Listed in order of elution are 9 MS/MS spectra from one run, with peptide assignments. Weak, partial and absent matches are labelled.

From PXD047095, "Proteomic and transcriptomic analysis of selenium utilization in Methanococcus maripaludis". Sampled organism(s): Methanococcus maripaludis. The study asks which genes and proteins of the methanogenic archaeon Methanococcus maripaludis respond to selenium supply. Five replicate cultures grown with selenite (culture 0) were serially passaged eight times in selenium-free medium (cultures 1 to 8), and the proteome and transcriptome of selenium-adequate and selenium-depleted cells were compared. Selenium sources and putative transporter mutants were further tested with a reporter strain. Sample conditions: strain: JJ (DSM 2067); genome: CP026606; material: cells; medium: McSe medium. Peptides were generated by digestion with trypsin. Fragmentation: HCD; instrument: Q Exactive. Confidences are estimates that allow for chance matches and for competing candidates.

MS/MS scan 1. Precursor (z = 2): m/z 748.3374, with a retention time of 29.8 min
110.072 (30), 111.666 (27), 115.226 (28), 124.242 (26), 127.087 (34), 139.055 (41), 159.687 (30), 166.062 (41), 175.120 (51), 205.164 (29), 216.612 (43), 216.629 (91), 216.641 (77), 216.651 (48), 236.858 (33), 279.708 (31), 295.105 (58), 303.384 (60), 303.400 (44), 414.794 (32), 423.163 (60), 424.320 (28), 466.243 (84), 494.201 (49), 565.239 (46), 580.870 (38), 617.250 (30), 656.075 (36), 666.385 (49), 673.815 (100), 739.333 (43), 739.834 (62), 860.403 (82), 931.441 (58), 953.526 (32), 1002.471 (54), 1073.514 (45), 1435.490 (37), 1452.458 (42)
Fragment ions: y4+ = 466.243, y8+ = 860.403, precursor-NH3++ = 739.834, b3+ = 423.163, b2+ = 295.105, y9+ = 931.441, y10+ = 1002.471, y1+ = 175.120, b4+ = 494.201, b5+ = 565.239, y11+ = 1073.514, precursor-H2O++ = 739.333, b1+ = 166.062, b12-NH3++ = 617.250, immonium H = 110.072
Peptide: (+27.99)-HEQAAAHAADGYAR
Certainty: 90%
Runners-up: nothing close
Bond coverage: 8 of 13
Residues the ladder does not order: H7-D10, G11-A13

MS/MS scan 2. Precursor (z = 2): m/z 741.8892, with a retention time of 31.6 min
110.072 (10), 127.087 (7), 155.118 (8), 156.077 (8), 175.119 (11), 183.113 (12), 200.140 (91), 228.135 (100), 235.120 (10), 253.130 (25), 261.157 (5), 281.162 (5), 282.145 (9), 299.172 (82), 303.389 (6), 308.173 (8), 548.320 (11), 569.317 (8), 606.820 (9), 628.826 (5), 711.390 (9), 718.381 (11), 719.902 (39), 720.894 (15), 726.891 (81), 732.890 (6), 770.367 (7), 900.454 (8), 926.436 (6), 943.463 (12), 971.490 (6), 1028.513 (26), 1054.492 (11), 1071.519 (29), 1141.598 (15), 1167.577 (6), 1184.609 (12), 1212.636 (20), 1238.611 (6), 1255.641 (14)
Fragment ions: b2+ = 228.135, a2+ = 200.140, b3+ = 299.172, y10+ = 1071.519, y12+ = 1255.641, y11+ = 1184.609, y8+ = 943.463, y10-NH3+ = 1054.492, immonium H = 110.072, b3-NH3+ = 282.145, y4+ = 569.317, y8-NH3+ = 926.436, y12-NH3+ = 1238.611, y11-NH3+ = 1167.577, precursor-H2O++ = 732.890, y2+ = 261.157, b3-H2O+ = 281.162
Peptide: NIALGASESAHK(+43.01)NK
Certainty: 40%
Runners-up: anything else (prob. 60%)

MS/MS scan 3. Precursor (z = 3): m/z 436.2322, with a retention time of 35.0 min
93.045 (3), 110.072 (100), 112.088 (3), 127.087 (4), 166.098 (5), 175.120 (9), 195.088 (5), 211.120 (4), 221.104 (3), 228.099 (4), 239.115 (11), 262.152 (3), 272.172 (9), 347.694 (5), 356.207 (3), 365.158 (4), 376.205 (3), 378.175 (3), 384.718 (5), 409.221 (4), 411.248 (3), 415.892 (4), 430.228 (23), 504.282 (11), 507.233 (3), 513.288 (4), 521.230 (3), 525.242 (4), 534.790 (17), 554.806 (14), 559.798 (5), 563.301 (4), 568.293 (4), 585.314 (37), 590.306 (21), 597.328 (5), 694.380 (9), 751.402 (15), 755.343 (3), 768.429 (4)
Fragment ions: no assignments
Peptide: no peptide assigned

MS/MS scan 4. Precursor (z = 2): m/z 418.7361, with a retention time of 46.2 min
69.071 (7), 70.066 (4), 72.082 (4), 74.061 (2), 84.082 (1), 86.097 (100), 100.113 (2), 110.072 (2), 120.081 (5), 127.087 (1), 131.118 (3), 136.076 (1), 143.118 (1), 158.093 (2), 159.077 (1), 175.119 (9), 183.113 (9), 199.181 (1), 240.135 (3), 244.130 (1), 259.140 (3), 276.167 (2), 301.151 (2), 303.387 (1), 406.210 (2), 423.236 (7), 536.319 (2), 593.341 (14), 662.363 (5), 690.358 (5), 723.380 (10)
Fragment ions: immonium L/I = 86.097, y5+ = 593.341, y1+ = 175.119, y3+ = 423.236, immonium F = 120.081, y2-NH3+ = 259.140, immonium T = 74.061, b3+ = 301.151, y4+ = 536.319, y1-NH3+ = 158.093, y3-NH3+ = 406.210, y2+ = 276.167, b2+ = 244.130
Peptide: (+43.01)-ISGLFTR
Certainty: 40%
Runners-up: anything else (prob. 60%)

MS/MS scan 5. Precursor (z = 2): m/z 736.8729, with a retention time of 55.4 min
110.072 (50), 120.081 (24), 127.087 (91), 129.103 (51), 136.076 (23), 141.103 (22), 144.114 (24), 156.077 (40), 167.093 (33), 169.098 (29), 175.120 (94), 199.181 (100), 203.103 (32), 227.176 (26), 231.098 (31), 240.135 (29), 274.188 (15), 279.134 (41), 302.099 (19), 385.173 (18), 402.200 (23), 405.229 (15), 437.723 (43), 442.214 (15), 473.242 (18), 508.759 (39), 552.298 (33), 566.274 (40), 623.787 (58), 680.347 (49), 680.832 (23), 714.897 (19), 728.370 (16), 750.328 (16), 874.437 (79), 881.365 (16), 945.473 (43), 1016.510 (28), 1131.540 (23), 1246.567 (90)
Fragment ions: a2+ = 199.181, y1+ = 175.120, y10+ = 1246.567, y6+ = 874.437, y10++ = 623.787, immonium H = 110.072, y6++ = 437.723, y7+ = 945.473, y9++ = 566.274, y8++ = 508.759, y4+ = 552.298, y8+ = 1016.510, b2+ = 227.176, immonium F = 120.081, y9+ = 1131.540, internal DDA = 302.099, y7++ = 473.242, y3+ = 405.229, y2+ = 274.188
Peptide: LIDDAAH(+57.02)QFMVR
Certainty: 75%
Runners-up: anything else (prob. 25%)

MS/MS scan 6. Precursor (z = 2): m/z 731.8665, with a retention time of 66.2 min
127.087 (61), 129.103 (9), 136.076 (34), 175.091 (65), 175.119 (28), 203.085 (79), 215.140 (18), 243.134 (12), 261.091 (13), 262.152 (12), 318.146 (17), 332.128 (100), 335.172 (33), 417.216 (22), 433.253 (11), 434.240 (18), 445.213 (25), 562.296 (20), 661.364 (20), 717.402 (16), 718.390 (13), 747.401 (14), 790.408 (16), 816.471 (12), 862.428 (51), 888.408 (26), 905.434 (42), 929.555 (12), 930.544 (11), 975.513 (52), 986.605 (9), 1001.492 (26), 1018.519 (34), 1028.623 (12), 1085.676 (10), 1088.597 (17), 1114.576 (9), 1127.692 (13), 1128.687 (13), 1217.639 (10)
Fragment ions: b3+ = 332.128, b2+ = 203.085, a2+ = 175.091, y7+ = 905.434, y8+ = 1018.519, y1+ = 175.119, y8-NH3+ = 1001.492, y7-NH3+ = 888.408, b4+ = 445.213, a4+ = 417.216, y4+ = 562.296, y5+ = 661.364, internal EI-CO = 215.140, y6+ = 790.408, internal ME = 261.091, internal EI = 243.134, y2+ = 262.152, y3+ = 433.253, y9-NH3+ = 1114.576
Peptide: AMEIIDEVEK(+43.01)SR
Certainty: 90%
Runners-up: nothing close
Bond coverage: 10 of 11
Protein: Anthranilate synthase component 1 (trpE, A0A8T4CLE3)
Location: 355-366
Organism: Methanococcus maripaludis
Residues the ladder does not order: A1-M2

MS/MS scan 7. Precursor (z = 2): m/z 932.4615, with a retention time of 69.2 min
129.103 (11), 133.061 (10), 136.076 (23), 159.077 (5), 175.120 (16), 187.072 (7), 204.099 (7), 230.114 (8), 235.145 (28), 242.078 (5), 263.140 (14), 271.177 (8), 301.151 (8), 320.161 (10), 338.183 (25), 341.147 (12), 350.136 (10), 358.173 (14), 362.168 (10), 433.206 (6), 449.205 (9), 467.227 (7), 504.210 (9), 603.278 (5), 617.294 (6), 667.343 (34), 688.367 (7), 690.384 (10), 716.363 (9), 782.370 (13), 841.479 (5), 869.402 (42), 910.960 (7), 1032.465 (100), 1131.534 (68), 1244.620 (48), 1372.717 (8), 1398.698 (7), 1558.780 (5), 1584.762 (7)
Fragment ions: y8+ = 1032.465, y9+ = 1131.534, y10+ = 1244.620, y7+ = 869.402, y5+ = 667.343, a2+ = 235.145, y2+ = 338.183, immonium Y = 136.076, y1+ = 175.120, internal GEK(+43.01) = 358.173, b2+ = 263.140, y6+ = 782.370, b3+ = 320.161, internal YGE = 350.136, b4+ = 449.205, b6-NH3+ = 716.363, internal EK(+43.01) = 301.151, internal GE = 187.072, y13-NH3+ = 1584.762, y3+ = 467.227, y11-NH3+ = 1398.698, b5-NH3+ = 603.278, internal GE-CO = 159.077
Peptide: VYGEK(+43.01)LVYSDSIEYR
Certainty: 90%
Runners-up: nothing close
Bond coverage: 12 of 14
Protein: Fibrillarin-like rRNA/tRNA 2'-O-methyltransferase (flpA, Q6LZM7)
Location: 36-50
Organism: Methanococcus maripaludis
Residues the ladder does not order: V1-Y2, S11-I12

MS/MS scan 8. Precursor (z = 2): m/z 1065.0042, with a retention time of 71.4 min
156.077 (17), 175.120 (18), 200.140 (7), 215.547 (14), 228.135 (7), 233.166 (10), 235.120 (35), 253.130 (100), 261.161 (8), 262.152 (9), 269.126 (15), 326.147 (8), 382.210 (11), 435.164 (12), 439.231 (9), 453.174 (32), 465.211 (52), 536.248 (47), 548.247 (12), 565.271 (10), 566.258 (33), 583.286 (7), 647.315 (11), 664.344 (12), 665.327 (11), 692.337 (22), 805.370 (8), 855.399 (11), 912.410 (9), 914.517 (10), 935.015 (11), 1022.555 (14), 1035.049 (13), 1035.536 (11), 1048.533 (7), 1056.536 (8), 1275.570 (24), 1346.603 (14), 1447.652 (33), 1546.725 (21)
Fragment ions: y2+ = 253.130, y4+ = 465.211, y5+ = 536.248, y2-H2O+ = 235.120, b7-NH3+ = 566.258, y14+ = 1447.652, b6-NH3+ = 453.174, y12+ = 1275.570, y7+ = 692.337, y15+ = 1546.725, y1+ = 156.077, internal PGN = 269.126, y13+ = 1346.603, b8-H2O+ = 664.344, y8+ = 855.399, b8-NH3+ = 665.327, internal PGNL = 382.210, b7-H2O+ = 565.271, internal GPGN = 326.147, b7+ = 583.286, internal NL-CO = 200.140, internal NL = 228.135
Peptide: GSGPGNLVTAGEYAYGVAPDPH
Certainty: 90%
Runners-up: nothing close
Bond coverage: 10 of 21
Residues the ladder does not order: G1-L7, G11-A14, G16-V17, P19-D20

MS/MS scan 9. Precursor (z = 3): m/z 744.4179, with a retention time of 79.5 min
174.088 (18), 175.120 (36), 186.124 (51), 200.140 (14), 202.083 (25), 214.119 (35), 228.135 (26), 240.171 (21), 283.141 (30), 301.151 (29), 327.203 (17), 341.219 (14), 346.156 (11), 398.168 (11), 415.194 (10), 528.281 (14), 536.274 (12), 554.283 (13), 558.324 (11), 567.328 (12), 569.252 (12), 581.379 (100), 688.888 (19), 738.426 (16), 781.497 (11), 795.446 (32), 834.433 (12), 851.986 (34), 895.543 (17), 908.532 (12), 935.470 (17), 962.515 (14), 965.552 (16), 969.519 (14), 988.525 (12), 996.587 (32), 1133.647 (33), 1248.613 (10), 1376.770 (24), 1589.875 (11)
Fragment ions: y5+ = 581.379, internal VN-CO = 186.124, y1+ = 175.120, internal VN = 214.119, y16++ = 851.986, y10+ = 1133.647, y15++ = 795.446, y9+ = 996.587, b3-H2O+ = 283.141, b3+ = 301.151, internal NL = 228.135, b2+ = 202.083, y13+ = 1376.770, y13++ = 688.888, a2+ = 174.088, y8+ = 895.543, internal VNL = 327.203, y14++ = 738.426, y18++ = 965.552, internal NLI = 341.219, b5+ = 528.281, internal NL-CO = 200.140, y17++ = 908.532, y10++ = 567.328, y7+ = 781.497, y10-H2O++ = 558.324, y15+ = 1589.875, b4-NH3+ = 398.168, b4+ = 415.194
Peptide: NSVNLINVGSVHTNSIPPVLR with an M+1 precursor
Certainty: 99%
Runners-up: nothing close
Bond coverage: 13 of 20
Protein: Replication factor C large subunit (rfcL, Q6M0E9)
Location: 149-169
Organism: Methanococcus maripaludis
Residues the ladder does not order: N1-S2, G9-V11, S15-I16, P17-L20